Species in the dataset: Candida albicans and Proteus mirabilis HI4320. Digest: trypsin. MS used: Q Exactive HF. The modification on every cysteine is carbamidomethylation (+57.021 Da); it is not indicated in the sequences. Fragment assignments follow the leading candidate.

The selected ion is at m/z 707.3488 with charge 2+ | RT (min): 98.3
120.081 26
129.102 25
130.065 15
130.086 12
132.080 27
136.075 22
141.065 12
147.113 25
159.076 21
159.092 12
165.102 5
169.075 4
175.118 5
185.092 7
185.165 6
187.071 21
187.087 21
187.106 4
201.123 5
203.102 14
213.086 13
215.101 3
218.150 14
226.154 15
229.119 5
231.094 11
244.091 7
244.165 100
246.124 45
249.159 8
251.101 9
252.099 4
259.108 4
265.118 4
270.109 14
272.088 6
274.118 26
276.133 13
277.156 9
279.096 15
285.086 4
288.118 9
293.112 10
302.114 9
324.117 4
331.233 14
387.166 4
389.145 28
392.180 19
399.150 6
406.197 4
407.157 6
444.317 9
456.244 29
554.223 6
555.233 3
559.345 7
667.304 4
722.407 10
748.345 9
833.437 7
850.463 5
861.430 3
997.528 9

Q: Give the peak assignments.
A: 147.11 is y_1 +K, 218.15 is y_2 +A, 331.23 is y_3 +L, 444.32 is y_4 +I, 559.35 is y_5 +D, 722.41 is y_6 +Y, 850.46 is y_7 +Q, 997.53 is y_8 +F, 187.07 is b_2 +GE, 288.12 is b_3 +T, 129.10 is y_1-H2O, 130.09 is y_1-NH3, 201.12 is y_2-NH3, 833.44 is y_7-NH3, 270.11 is b_3-H2O, 399.15 is b_4-H2O, 159.08 is a_2, 392.18 is YDI internal, 407.16 is QYD internal, 554.22 is FQYD internal, 120.08 is imm(F), 136.08 is imm(Y)

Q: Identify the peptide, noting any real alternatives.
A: GETEFQYDILAK [99%]
Another precursor seems to contribute: SWDYLYEPDPK [z=2] - 244.17 is y_2, 274.12 is b_2, 389.15 is b_3, 456.24 is y_4, 748.35 is y_6, 861.43 is y_7